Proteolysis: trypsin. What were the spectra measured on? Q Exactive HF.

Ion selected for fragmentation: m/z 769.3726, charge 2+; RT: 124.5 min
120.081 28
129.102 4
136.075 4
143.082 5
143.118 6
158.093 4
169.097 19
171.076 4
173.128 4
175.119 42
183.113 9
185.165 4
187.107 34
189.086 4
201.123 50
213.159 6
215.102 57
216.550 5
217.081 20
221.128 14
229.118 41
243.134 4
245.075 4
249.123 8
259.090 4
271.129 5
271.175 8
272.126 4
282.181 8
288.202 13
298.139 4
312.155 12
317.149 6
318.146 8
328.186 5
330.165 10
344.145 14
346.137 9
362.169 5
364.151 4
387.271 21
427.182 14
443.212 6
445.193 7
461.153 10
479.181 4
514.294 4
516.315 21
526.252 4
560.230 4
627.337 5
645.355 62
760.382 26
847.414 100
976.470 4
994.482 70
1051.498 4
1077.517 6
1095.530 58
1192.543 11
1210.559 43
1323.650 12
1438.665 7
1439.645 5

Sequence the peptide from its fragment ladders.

Precursor (2+) at m/z 769.3726: neutral mass 1536.731 Da.

Start at 19.018 (water plus a proton) and follow the y series from the C-terminus:
y1 175.119: +156.101 = R
y2 288.202: +113.083 = L/I
y3 387.271: +99.069 = V
y4 516.315: +129.044 = E
y5 645.355: +129.040 = E
y6 760.382: +115.027 = D
y7 847.414: +87.032 = S
y8 994.482: +147.068 = F
y9 1095.530: +101.048 = T
y10 1210.559: +115.029 = D
y11 1323.650: +113.091 = L/I
y12 1438.665: +115.015 = D
From the last y ion to the whole peptide (MH+): 99.07 = V

b series read N-terminus first; origin at a proton (1.007):
b2 215.102: +214.095 = a gap that may be D + V (this step gives no order)
b3 328.186: +113.084 = L/I
b4 443.212: +115.026 = D

With a calculated mass of 1536.731 Da, VDLDTFSDEEVLR is the matched peptide. The mass differences alone cannot distinguish L from I.

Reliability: near certain
Ion assignments:
y7: 847.414
y8: 994.482
y5: 645.355
y9: 1095.530
b2: 215.102
internal DL-CO: 201.123
y10: 1210.559
y1: 175.119
internal DL: 229.118
a2: 187.107
immonium F: 120.081
y6: 760.382
y4: 516.315
y3: 387.271
internal DT: 217.081
internal DLD: 344.145
internal TF-CO: 221.128
y2: 288.202
internal LDT-H2O: 312.155
y11: 1323.650
y10-H2O: 1192.543
internal LDT: 330.165
internal SDEE: 461.153
internal DTF-H2O: 346.137
y2-NH3: 271.175
internal TF: 249.123
y12: 1438.665
internal DLDT: 445.193
internal VL: 213.159
y9-H2O: 1077.517
b4: 443.212
b3: 328.186
internal DTF: 364.151
internal DT-CO: 189.086
y1-NH3: 158.093
b5-H2O: 526.252
y8-H2O: 976.470
internal DE: 245.075
internal EE: 259.090
internal VL-CO: 185.165